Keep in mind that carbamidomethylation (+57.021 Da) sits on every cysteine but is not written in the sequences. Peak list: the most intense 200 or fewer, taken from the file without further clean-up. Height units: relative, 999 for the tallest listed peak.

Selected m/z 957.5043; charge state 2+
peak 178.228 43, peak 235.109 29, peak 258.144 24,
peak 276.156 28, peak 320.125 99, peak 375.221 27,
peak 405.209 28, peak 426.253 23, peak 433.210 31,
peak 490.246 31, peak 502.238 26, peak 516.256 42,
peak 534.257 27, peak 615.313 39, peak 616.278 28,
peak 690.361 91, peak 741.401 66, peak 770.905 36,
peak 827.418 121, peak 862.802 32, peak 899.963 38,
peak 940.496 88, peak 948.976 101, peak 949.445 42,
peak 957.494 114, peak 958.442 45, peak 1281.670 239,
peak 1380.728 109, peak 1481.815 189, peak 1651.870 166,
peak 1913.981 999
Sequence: DFGLTVNNLLHSIDVEK
Match probability: 0.99
Theoretical neutral mass: 1912.9894 Da
Mass error: +2.4 ppm
Share of listed intensity explained: 88%
Bond coverage: 11 of 16
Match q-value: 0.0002
Species: Drosophila melanogaster
Residues the ladder does not order: D1-F2, N7-L9, S12-I13, E16-K17
Assignments: y2 at 276.156 | y3 at 375.221 | y4 at 490.246 | y6 at 690.361 | y7 at 827.418 | y8 at 940.496 | y11 at 1281.670 | y12 at 1380.728 | y13 at 1481.815 | y13^2+ at 741.401 | y15 at 1651.870 | b3 at 320.125 | b4 at 433.210 | b5 at 534.257 | y2-H2O at 258.144 | b6-H2O at 615.313 | a2 at 235.109 | a4 at 405.209 | prec-NH3^2+ at 948.976 | prec^2+ at 957.494 | prec at 1913.981

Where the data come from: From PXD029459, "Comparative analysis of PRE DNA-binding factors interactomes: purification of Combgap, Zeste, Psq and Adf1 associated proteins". Sample: Drosophila melanogaster. Experimental condition: strain: S2 cells; material: nuclear extract; extract: immunoprecipitation eluate. enzyme=trypsin. Recorded on Orbitrap Fusion Lumos.